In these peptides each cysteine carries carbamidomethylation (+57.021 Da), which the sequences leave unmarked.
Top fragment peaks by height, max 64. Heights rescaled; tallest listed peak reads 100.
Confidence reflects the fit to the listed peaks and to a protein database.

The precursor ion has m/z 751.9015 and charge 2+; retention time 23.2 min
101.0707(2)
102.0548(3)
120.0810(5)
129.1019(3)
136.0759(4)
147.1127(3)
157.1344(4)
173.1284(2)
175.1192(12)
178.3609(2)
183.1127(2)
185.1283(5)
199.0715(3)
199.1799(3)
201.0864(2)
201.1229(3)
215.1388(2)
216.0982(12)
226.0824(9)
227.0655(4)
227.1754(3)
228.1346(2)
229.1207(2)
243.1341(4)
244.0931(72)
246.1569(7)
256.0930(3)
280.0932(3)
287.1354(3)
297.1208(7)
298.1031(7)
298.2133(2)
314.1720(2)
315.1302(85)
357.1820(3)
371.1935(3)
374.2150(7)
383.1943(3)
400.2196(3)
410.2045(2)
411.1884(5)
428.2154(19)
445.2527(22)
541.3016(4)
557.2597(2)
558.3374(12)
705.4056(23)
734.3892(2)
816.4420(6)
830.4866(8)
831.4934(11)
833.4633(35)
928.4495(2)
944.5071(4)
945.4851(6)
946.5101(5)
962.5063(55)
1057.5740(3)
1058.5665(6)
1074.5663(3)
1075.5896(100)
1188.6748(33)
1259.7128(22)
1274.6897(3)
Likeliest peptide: NEAILEQFIAQAR, confident
Modified residues: none; Molecular formula: C66H107N19O21; Calculated monoisotopic mass: 1501.7889 Da; Intensity explained: 87%; Bonds covered: 11 of 12; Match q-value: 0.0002; Stretches of unproven order: N1-E2
Peak annotations:
m/z 1075.5896: y9
m/z 315.1302: b3
m/z 244.0931: b2
m/z 962.5063: y8
m/z 833.4633: y7
m/z 1188.6748: y10
m/z 705.4056: y6
m/z 1259.7128: y11
m/z 445.2527: y4
m/z 428.2154: b4
m/z 558.3374: y5
m/z 175.1192: y1
m/z 216.0982: a2
m/z 226.0824: b2-H2O
m/z 246.1569: y2
m/z 374.2150: y3
m/z 297.1208: b3-H2O
m/z 298.1031: b3-NH3
m/z 816.4420: y7-NH3
m/z 185.1283: internal-AI
m/z 411.1884: b4-NH3
m/z 120.0810: imm(F)
m/z 541.3016: b5
m/z 227.0655: b2-NH3
m/z 157.1344: internal-AI-CO
m/z 243.1341: internal-LE
m/z 287.1354: a3
m/z 199.1799: internal-IL-CO
m/z 102.0548: imm(E)
m/z 227.1754: internal-IL
m/z 371.1935: internal-LEQ
m/z 1057.5740: y9-H2O
m/z 400.2196: a4
m/z 314.1720: internal-EAI
m/z 298.2133: internal-AIL
m/z 928.4495: b8-NH3
m/z 201.0864: internal-EA
m/z 101.0707: imm(Q)
m/z 215.1388: internal-LE-CO
m/z 410.2045: b4-H2O

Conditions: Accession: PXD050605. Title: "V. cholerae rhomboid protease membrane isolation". The biological material was derived from Vibrio cholerae O1 biovar El Tor str. N16961. Recorded for this sample: strain: N16961; material: membrane fraction; fraction: gel band 10. The digest was prepared with trypsin. The mass spectrometer was Orbitrap Fusion Lumos.